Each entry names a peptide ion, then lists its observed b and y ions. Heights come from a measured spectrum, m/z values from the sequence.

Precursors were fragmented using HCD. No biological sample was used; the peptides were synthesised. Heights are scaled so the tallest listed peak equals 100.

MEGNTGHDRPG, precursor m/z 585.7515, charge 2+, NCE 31
mz:261.090 ab:49 b2
mz:329.193 ab:28 y3
mz:455.710 ab:100 y9 2+
mz:499.709 ab:26 b9 2+
mz:520.231 ab:46 y10 2+
mz:581.279 ab:25 y5
mz:638.300 ab:88 y6
mz:739.348 ab:40 y7
mz:910.413 ab:79 y9
mz:1039.455 ab:38 y10

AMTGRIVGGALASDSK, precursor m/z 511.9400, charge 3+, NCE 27
mz:147.113 ab:10 y1
mz:175.090 ab:21 y3 2+
mz:203.085 ab:6 b2
mz:234.145 ab:9 y2
mz:310.666 ab:1 y6 2+
mz:315.673 ab:1 b6 2+
mz:349.172 ab:1 y3
mz:436.204 ab:7 y4
mz:507.241 ab:17 y5
mz:517.255 ab:2 b5
mz:587.333 ab:1 y12 2+
mz:615.844 ab:15 y13 2+
mz:620.325 ab:8 y6
mz:630.339 ab:5 b6
mz:666.367 ab:100 y14 2+
mz:691.362 ab:1 y7
mz:729.408 ab:3 b7
mz:731.888 ab:8 y15 2+
mz:748.384 ab:2 y8
mz:786.429 ab:1 b8
mz:805.405 ab:10 y9
mz:843.451 ab:3 b9
mz:914.488 ab:6 b10
mz:1098.609 ab:4 b12

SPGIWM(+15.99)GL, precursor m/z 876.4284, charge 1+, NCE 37
mz:132.102 ab:1 y1
mz:185.092 ab:21 b2
mz:189.123 ab:2 y2
mz:242.114 ab:100 b3
mz:336.159 ab:18 y3
mz:355.198 ab:22 b4
mz:522.238 ab:4 y4
mz:541.277 ab:10 b5
mz:688.312 ab:2 b6
mz:789.396 ab:2 y7

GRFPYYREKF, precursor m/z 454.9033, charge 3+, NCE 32
mz:166.086 ab:42 y1
mz:214.130 ab:22 b2
mz:229.629 ab:2 b4 2+
mz:294.181 ab:3 y2
mz:361.198 ab:97 b3
mz:371.698 ab:2 y5 2+
mz:423.224 ab:2 y3
mz:453.229 ab:1 y6 2+
mz:458.251 ab:4 b4
mz:470.743 ab:20 b7 2+
mz:501.756 ab:9 y7 2+
mz:535.264 ab:24 b8 2+
mz:575.290 ab:3 y8 2+
mz:579.325 ab:12 y4
mz:599.312 ab:100 b9 2+
mz:621.314 ab:24 b5
mz:742.388 ab:35 y5
mz:784.378 ab:4 b6
mz:905.452 ab:11 y6
mz:1002.504 ab:4 y7

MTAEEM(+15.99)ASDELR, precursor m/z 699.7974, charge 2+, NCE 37
mz:175.119 ab:56 y1
mz:233.095 ab:47 b2
mz:288.203 ab:64 y2
mz:417.246 ab:54 y3
mz:532.273 ab:28 y4
mz:619.305 ab:77 y5
mz:690.342 ab:100 y6
mz:837.377 ab:25 y7
mz:966.420 ab:28 y8
mz:1095.462 ab:11 y9
mz:1166.499 ab:16 y10

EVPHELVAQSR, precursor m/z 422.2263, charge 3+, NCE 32
mz:175.119 ab:13 y1
mz:195.608 ab:1 y3 2+
mz:229.118 ab:3 b2
mz:231.127 ab:3 y4 2+
mz:262.151 ab:19 y2
mz:326.171 ab:1 b3
mz:390.210 ab:39 y3
mz:461.247 ab:100 y4
mz:470.254 ab:30 y8 2+
mz:518.780 ab:14 y9 2+
mz:560.315 ab:23 y5
mz:568.315 ab:1 y10 2+
mz:592.273 ab:2 b5
mz:673.399 ab:21 y6
mz:705.357 ab:3 b6
mz:802.442 ab:37 y7
mz:804.425 ab:3 b7
mz:939.501 ab:4 y8

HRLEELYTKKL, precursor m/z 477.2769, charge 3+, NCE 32
mz:132.102 ab:100 y1
mz:245.173 ab:22 y4 2+
mz:260.197 ab:63 y2
mz:268.651 ab:28 b4 2+
mz:333.172 ab:90 b5 2+
mz:389.714 ab:83 b6 2+
mz:489.340 ab:41 y4
mz:536.294 ab:27 b4
mz:649.864 ab:30 b10 2+
mz:652.403 ab:55 y5
mz:665.337 ab:100 b5
mz:778.421 ab:85 b6
mz:941.484 ab:53 b7

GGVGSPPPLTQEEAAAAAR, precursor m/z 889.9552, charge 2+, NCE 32
mz:175.119 ab:2 y1
mz:214.119 ab:2 b3
mz:246.156 ab:1 y2
mz:271.140 ab:1 b4
mz:317.193 ab:2 y3
mz:358.172 ab:4 b5
mz:388.230 ab:2 y4
mz:455.225 ab:2 b6
mz:459.267 ab:2 y5
mz:509.252 ab:1 y10 2+
mz:530.305 ab:4 y6
mz:552.278 ab:1 b7
mz:614.320 ab:11 y12 2+
mz:659.347 ab:3 y7
mz:662.846 ab:57 y13 2+
mz:711.373 ab:100 y14 2+
mz:754.889 ab:1 y15 2+
mz:762.414 ab:1 b9
mz:788.390 ab:4 y8
mz:863.462 ab:1 b10
mz:916.448 ab:5 y9
mz:1017.496 ab:8 y10
mz:1130.580 ab:2 y11
mz:1227.633 ab:17 y12
mz:1324.686 ab:21 y13
mz:1421.738 ab:18 y14
mz:1508.770 ab:1 y15
mz:1565.792 ab:1 y16

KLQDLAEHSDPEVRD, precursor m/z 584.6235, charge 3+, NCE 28
mz:134.045 ab:27 y1
mz:242.186 ab:11 b2
mz:290.146 ab:5 y2
mz:389.214 ab:26 y3
mz:468.251 ab:34 b8 2+
mz:477.717 ab:26 y8 2+
mz:485.272 ab:14 b4
mz:511.767 ab:20 b9 2+
mz:569.280 ab:80 b10 2+
mz:615.310 ab:100 y5
mz:634.299 ab:18 y11 2+
mz:682.328 ab:18 b12 2+
mz:691.813 ab:18 y12 2+
mz:730.337 ab:15 y6
mz:755.842 ab:42 y13 2+
mz:798.436 ab:23 b7
mz:812.384 ab:46 y14 2+
mz:817.369 ab:41 y7
mz:954.428 ab:11 y8

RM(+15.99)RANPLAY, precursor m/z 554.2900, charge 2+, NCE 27
mz:182.081 ab:51 y1
mz:253.118 ab:32 y2
mz:323.166 ab:37 b5 2+
mz:371.693 ab:6 b6 2+
mz:428.235 ab:44 b7 2+
mz:460.245 ab:7 b3
mz:463.255 ab:43 y4
mz:463.753 ab:100 b8 2+
mz:531.282 ab:7 b4
mz:577.298 ab:7 y5
mz:645.325 ab:12 b5
mz:804.436 ab:4 y7
mz:951.472 ab:9 y8

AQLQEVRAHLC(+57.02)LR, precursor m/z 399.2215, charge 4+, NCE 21
mz:175.119 ab:1 y1
mz:200.103 ab:14 b2
mz:224.620 ab:1 y3 2+
mz:281.163 ab:2 y4 2+
mz:288.203 ab:1 y2
mz:313.187 ab:1 b3
mz:342.199 ab:5 y8 3+
mz:349.692 ab:1 y5 2+
mz:385.211 ab:2 y6 2+
mz:385.213 ab:2 y9 3+
mz:427.900 ab:10 y10 3+
mz:448.234 ab:3 y3
mz:463.261 ab:2 y7 2+
mz:465.594 ab:100 y11 3+
mz:508.281 ab:6 y12 3+
mz:512.795 ab:5 y8 2+
mz:517.281 ab:1 b9 2+
mz:561.318 ab:3 y4
mz:577.317 ab:23 y9 2+
mz:641.346 ab:12 y10 2+
mz:697.888 ab:1 y11 2+
mz:698.377 ab:1 y5

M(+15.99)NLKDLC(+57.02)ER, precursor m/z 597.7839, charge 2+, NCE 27
mz:175.119 ab:22 y1
mz:262.086 ab:68 b2
mz:304.162 ab:6 y2
mz:375.170 ab:49 b3
mz:410.703 ab:9 y6 2+
mz:464.192 ab:21 y3
mz:467.245 ab:16 y7 2+
mz:503.265 ab:2 b4
mz:524.266 ab:14 y8 2+
mz:577.276 ab:57 y4
mz:618.292 ab:19 b5
mz:692.303 ab:100 y5
mz:731.376 ab:5 b6
mz:820.398 ab:92 y6
mz:891.406 ab:2 b7
mz:933.482 ab:37 y7
mz:1020.449 ab:8 b8
mz:1047.525 ab:9 y8

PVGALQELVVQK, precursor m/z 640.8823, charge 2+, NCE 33
mz:147.113 ab:100 y1
mz:197.128 ab:74 b2
mz:254.150 ab:41 b3
mz:275.171 ab:26 y2
mz:325.187 ab:44 b4
mz:374.240 ab:40 y3
mz:438.271 ab:20 b5
mz:473.308 ab:20 y4
mz:566.330 ab:8 b6
mz:586.392 ab:11 y5
mz:695.372 ab:18 b7
mz:715.435 ab:19 y6
mz:808.456 ab:26 b8
mz:843.493 ab:22 y7
mz:907.525 ab:18 b9
mz:956.578 ab:17 y8
mz:1084.636 ab:80 y10
mz:1183.704 ab:15 y11

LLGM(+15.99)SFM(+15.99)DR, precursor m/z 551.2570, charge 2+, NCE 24
mz:175.119 ab:4 y1
mz:227.175 ab:36 b2
mz:284.197 ab:7 b3
mz:290.146 ab:2 y2
mz:409.662 ab:4 y6 2+
mz:431.232 ab:6 b4
mz:437.181 ab:4 y3
mz:438.173 ab:22 y7 2+
mz:494.715 ab:32 y8 2+
mz:518.264 ab:1 b5
mz:584.250 ab:7 y4
mz:665.333 ab:1 b6
mz:671.282 ab:24 y5
mz:818.317 ab:6 y6
mz:875.339 ab:100 y7
mz:927.395 ab:1 b8
mz:988.423 ab:8 y8